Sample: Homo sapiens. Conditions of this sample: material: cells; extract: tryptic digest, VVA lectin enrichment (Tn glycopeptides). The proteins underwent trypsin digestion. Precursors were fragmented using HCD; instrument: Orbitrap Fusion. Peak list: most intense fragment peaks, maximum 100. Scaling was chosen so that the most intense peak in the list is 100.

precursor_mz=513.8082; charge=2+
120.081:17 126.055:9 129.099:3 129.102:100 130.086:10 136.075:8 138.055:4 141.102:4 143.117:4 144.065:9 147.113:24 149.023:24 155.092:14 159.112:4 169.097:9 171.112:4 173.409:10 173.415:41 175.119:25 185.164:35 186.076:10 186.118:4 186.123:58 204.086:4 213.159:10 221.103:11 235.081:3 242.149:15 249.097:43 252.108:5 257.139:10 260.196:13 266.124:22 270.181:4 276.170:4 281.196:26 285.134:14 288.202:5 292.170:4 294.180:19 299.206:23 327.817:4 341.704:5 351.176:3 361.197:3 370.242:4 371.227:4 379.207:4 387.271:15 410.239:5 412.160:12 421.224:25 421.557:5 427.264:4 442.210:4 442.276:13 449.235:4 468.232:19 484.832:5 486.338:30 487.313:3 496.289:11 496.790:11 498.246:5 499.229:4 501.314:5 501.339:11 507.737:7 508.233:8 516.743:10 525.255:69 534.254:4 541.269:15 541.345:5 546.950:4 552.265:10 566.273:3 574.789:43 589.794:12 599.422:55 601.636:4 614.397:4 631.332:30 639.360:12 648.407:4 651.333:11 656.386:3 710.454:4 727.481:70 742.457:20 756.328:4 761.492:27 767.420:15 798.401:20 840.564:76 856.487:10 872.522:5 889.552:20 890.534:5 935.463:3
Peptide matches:
1. HQLFLQLK (99%)
Monoisotopic mass: 1025.6022 Da; Precursor mass error: -0.3 ppm; Intensity explained: 23%
Interpreted peaks: 120.081 [immonium F] | 129.102 [y1-H2O] | 130.086 [y1-NH3] | 147.113 [y1] | 249.097 [b2-NH3] | 260.196 [y2] | 266.124 [b2] | 361.197 [b3-H2O] | 370.242 [y3-H2O] | 371.227 [y3-NH3] | 379.207 [b3] | 501.339 [y4] | 639.360 [b5] | 648.407 [y5] | 761.492 [y6] | 767.420 [b6] | 872.522 [y7-NH3] | 889.552 [y7]
Probable co-eluting peptide: GKLQLVVLR [z=2] - 175.119 [y1] | 186.123 [b2] | 288.202 [y2] | 299.206 [b3] | 387.271 [y3] | 427.264 [b4] | 486.338 [y4] | 599.422 [y5] | 727.481 [y6] | 840.564 [y7]